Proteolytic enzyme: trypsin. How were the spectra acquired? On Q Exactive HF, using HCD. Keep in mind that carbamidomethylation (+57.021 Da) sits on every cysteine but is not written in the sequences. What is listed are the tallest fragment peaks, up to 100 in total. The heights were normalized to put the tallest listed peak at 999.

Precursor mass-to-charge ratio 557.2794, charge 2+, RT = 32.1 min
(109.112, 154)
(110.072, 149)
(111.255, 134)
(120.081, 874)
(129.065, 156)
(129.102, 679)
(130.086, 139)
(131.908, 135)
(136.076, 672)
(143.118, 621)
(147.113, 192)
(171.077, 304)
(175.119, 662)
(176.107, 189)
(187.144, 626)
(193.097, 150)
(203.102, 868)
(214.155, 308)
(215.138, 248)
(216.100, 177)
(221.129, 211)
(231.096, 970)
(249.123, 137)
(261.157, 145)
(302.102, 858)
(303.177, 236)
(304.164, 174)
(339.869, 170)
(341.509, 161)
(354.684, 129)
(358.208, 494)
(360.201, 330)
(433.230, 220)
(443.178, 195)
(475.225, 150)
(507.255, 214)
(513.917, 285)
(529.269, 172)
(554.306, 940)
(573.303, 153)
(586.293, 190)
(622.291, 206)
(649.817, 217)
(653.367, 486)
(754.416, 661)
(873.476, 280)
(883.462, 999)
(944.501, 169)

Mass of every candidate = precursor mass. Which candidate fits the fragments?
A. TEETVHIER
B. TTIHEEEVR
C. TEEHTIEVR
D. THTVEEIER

Select A (TEETVHIER).

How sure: firm
Annotated peaks:
110.072,imm H
175.119,y1
203.102,a2
231.096,b2
304.164,y2
433.230,y7-H2O^2
443.178,b4-H2O
554.306,y4
653.367,y5
754.416,y6
883.462,y7